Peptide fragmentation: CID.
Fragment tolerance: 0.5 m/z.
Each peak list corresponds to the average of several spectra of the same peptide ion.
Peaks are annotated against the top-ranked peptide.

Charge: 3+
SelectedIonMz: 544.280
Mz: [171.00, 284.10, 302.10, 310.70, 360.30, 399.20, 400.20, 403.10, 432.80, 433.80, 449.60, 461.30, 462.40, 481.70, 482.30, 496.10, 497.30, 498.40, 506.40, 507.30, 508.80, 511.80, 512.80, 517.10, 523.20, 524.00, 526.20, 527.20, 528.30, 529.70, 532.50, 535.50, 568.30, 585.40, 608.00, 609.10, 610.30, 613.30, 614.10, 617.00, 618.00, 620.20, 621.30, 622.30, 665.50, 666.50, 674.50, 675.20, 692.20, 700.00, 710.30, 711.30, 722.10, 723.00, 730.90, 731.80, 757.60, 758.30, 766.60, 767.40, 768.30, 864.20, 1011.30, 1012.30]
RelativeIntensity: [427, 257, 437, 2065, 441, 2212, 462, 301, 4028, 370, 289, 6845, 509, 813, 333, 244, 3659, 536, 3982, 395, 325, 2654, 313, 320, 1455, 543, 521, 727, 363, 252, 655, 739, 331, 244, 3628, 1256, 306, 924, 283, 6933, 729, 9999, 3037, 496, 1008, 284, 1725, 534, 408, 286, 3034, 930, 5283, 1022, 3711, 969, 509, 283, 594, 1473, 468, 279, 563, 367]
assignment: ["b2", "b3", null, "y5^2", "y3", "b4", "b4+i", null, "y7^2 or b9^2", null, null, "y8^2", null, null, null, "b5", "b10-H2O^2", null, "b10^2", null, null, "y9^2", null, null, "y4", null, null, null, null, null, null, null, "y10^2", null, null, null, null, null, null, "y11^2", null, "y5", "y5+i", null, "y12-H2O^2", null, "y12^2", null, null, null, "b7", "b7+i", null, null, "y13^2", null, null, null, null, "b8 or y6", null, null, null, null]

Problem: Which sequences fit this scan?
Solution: VALDPLTGPM(+15.99)PYQGR (0.99)